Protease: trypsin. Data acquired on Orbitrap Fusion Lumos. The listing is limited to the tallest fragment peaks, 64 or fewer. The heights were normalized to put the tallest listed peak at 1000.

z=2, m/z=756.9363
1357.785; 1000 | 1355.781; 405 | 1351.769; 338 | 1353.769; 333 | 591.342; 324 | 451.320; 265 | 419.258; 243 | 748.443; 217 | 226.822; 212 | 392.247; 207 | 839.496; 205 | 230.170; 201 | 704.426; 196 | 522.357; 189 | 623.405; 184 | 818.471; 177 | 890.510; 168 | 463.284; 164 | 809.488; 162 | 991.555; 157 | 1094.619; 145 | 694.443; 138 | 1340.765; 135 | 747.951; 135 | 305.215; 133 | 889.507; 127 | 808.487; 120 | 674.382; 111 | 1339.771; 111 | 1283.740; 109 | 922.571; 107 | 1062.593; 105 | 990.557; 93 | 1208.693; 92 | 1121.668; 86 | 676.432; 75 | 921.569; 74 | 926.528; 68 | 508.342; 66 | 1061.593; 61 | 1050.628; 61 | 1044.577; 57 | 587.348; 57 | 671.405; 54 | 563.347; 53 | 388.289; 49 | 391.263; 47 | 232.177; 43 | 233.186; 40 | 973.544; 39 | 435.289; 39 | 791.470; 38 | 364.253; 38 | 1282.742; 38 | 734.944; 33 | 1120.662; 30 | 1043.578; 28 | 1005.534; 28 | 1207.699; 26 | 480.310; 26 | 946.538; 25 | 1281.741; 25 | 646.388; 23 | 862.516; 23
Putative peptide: (tmtpro)-NPASPAYGK(tmtpro) (confidence 99%)
PTMs: a TMTpro tag on the N-terminus and a TMTpro tag on K9
Calculated monoisotopic mass: 1511.8593 Da
Precursor error: -0.8 ppm
Bonds covered: 6 of 8
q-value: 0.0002
Precursor neutral mass: 1511.858 Da
Peak identities: 451.320 (y1), 508.342 (y2), 671.405 (y3), 839.496 (y5), 926.528 (y6), 1094.619 (y8), 419.258 (b1), 587.348 (b3), 674.382 (b4), 1005.534 (b7), 391.263 (a1), 646.388 (a4), 305.215 (intact tag)
Probable second peptide in the scan: (tmtpro)-SAQLNATAK(tmtpro) (2+, m/z 756.46): 463.284 (b2), 522.357 (y2), 591.342 (b3), 623.405 (y3), 694.443 (y4), 704.426 (b4), 808.487 (y5), 818.471 (b5), 889.507 (b6), 921.569 (y6), 990.557 (b7), 1061.593 (b8), 1120.662 (y8)